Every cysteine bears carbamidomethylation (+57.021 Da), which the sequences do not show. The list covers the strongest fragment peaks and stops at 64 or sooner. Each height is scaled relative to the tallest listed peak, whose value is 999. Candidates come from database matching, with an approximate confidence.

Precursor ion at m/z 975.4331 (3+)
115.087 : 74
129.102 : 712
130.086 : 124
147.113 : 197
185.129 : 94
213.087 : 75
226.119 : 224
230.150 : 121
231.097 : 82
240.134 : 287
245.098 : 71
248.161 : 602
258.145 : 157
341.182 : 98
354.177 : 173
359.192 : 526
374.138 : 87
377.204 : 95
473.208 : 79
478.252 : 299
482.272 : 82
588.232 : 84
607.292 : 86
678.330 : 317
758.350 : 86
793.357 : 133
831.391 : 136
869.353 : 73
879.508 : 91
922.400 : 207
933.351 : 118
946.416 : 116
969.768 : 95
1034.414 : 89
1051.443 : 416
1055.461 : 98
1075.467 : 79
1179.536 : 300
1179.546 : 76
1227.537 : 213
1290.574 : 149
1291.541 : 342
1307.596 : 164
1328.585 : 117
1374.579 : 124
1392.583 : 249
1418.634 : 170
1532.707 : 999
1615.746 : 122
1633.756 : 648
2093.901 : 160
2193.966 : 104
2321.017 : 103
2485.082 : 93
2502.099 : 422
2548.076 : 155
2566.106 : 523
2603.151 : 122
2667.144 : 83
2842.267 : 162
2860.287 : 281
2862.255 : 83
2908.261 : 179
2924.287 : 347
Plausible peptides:
  KETPM(+15.99)EVDETDTPQQKEEDAETETK: very strong
Modifications: oxidation on M5; Error: +0.4 ppm; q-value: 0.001; Observed mass: 2923.277 Da
Peaks accounted for:
mz,ion
147.113,y1
248.161,y2
377.204,y3
478.252,y4
607.292,y5
678.330,y6
793.357,y7
922.400,y8
1051.443,y9
1179.536,y10
1307.596,y11
1532.707,y13
1633.756,y14
2093.901,y18
2566.106,y22
2667.144,y23
258.145,b2
359.192,b3
831.391,b7
946.416,b8
1075.467,b9
1291.541,b11
1392.583,b12
2548.076,b22
129.102,y1-H2O
130.086,y1-NH3
1034.414,y9-NH3
1290.574,y11-NH3
1418.634,y12-NH3
758.350,y13-NH3++
1615.746,y14-H2O
2502.099,y22-CH4SO
2603.151,y23-CH4SO
240.134,b2-H2O
341.182,b3-H2O
1227.537,b11-CH4SO
1328.585,b12-CH4SO
1374.579,b12-H2O
230.150,a2
2924.287,prec
213.087,ET-H2O internal
226.119,PQ internal
231.097,ET internal
354.177,PQQ internal
374.138,PM(+15.99)E internal
473.208,PM(+15.99)EV internal
482.272,PQQK internal
588.232,PM(+15.99)EVD internal

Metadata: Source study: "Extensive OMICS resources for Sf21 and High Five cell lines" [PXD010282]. Species listed for the study: Spodoptera frugiperda and Trichoplusia ni. Experimental condition: strain: Sf21; material: cells; extract: tryptic peptides, high pH reversed-phase prefractionated; method: MaxQuant Andromeda peak list, HCD FTMS. enzyme=trypsin. Processing: isotope clusters collapsed and converted to charge 1; other peaks left as measured.